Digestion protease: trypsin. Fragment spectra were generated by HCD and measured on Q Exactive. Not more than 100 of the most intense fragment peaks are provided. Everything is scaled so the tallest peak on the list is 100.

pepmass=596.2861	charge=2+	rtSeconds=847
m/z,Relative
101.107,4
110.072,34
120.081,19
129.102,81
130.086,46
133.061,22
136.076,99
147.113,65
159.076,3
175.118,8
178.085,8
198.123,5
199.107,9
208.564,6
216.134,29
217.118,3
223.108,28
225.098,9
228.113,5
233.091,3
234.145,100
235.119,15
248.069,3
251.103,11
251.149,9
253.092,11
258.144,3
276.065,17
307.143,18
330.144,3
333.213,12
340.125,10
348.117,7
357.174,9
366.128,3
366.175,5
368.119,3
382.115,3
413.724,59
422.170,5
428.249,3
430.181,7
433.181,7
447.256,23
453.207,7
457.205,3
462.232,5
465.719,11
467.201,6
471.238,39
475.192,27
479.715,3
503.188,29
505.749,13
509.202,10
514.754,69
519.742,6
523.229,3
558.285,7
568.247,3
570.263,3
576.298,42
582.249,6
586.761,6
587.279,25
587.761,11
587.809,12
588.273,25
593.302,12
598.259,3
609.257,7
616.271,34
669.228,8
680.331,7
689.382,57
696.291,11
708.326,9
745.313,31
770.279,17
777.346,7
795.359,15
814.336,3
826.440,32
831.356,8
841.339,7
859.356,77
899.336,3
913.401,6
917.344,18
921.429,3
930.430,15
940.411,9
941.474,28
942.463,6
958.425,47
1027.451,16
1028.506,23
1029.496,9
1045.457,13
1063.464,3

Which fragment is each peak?
| m/z | ion |
|---|---|
| 101.11 | imm. K |
| 110.07 | imm. H |
| 129.10 | y1-H2O |
| 130.09 | y1-NH3 |
| 136.08 | imm. Y |
| 147.11 | y1 |
| 216.13 | y2-H2O |
| 217.12 | y2-NH3 |
| 223.11 | a2 |
| 225.10 | int. DH-CO |
| 233.09 | b2-H2O |
| 234.15 | y2 |
| 251.10 | b2 |
| 251.15 | int. HL |
| 253.09 | int. DH |
| 333.21 | y3 |
| 340.13 | int. SDH |
| 348.12 | b3-H2O |
| 357.17 | int. LEN |
| 366.13 | b3 |
| 366.18 | int. DHL |
| 413.72 | y7 2+ |
| 430.18 | b7 2+ |
| 447.26 | y4 |
| 453.21 | int. SDHL |
| 462.23 | y8-H2O 2+ |
| 471.24 | y8 2+ |
| 475.19 | a4 |
| 479.72 | b8 2+ |
| 503.19 | b4 |
| 505.75 | y9-H2O 2+ |
| 514.75 | y9 2+ |
| 523.23 | b9 2+ |
| 558.29 | y5-H2O |
| 576.30 | y5 |
| 587.28 | precursor-H2O 2+ |
| 588.27 | a5 |
| 598.26 | b5-H2O |
| 616.27 | b5 |
| 689.38 | y6 |
| 745.31 | b6 |
| 826.44 | y7 |
| 831.36 | a7 |
| 841.34 | b7-H2O |
| 859.36 | b7 |
| 930.43 | a8 |
| 940.41 | b8-H2O |
| 941.47 | y8 |
| 958.43 | b8 |
| 1027.45 | b9-H2O |
| 1028.51 | y9 |
| 1045.46 | b9 |

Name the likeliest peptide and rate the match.
YSDHLENVSK [secure, 99%]

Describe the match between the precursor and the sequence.
The mass error is +0.7 ppm, as the calculated m/z is 596.2857.

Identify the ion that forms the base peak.
The ion at m/z 234.145 is y2, corresponding to the last 2 residues (SK), charge 1+.